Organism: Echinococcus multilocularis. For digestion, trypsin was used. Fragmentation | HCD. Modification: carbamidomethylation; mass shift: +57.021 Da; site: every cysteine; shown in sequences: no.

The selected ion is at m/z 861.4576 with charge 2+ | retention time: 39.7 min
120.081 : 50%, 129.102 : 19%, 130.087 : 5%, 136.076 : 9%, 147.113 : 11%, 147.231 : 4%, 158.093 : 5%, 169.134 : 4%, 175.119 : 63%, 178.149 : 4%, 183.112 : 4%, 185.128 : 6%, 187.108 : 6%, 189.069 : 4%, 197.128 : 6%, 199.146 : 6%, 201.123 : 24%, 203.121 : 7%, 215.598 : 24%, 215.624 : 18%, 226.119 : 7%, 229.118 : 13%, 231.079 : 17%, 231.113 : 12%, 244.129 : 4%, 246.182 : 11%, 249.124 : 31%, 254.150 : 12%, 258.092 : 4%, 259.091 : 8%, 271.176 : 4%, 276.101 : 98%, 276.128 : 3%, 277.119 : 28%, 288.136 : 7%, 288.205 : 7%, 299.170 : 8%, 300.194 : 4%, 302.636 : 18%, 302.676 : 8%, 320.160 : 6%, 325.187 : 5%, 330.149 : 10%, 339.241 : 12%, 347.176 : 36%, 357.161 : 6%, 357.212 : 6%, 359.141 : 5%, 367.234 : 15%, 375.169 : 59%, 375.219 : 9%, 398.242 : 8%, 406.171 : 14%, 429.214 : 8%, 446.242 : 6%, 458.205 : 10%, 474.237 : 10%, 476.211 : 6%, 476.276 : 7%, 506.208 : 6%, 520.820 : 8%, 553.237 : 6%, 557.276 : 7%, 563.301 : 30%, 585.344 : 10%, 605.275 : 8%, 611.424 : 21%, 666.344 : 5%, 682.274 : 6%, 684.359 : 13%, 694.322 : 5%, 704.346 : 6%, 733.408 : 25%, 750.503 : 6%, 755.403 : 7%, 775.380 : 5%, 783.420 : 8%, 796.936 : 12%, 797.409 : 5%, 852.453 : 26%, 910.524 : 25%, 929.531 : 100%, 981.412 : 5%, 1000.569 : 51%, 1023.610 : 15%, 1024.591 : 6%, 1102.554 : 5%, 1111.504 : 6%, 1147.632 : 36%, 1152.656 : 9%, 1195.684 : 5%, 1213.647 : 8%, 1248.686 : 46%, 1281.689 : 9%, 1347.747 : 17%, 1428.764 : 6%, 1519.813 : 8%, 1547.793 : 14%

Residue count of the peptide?
17 residues in total.

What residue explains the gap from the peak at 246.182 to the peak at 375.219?
A gap of 129.037 fits glutamate (E), residue mass 129.043.

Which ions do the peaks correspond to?
  929.531 y(9)
  276.101 b(3)
  375.169 b(4)
  1000.569 y(10)
  120.081 imm(F)
  1248.686 y(12)
  347.176 a(4)
  1147.632 y(11)
  249.124 internal TF
  563.301 y(5)
  852.453 parent-H2O²⁺
  733.408 y(7)
  201.123 internal VT
  129.102 y(1)-H2O
  1347.747 y(13)
  367.234 internal PVGI
  229.118 internal EV
  231.113 internal TF-H2O
  254.150 internal PVG
  246.182 y(2)
  147.113 y(1)
  474.237 b(5)
  375.219 y(3)
  557.276 b(6)-H2O
  288.136 internal GMV
  476.276 y(4)
  357.212 y(3)-H2O
  446.242 a(5)
  357.161 b(4)-H2O
  197.128 internal PV
  320.160 internal TFA
  704.346 b(7)-H2O
  130.087 y(1)-NH3
  325.187 internal APVG
  775.380 b(8)-H2O
  189.069 internal GM
  300.194 internal VVT
  258.092 b(3)-H2O
  169.134 internal PV-CO
  183.112 internal VT-H2O

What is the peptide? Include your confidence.
SGMVVTFAPVGISTEVK - firm, 99%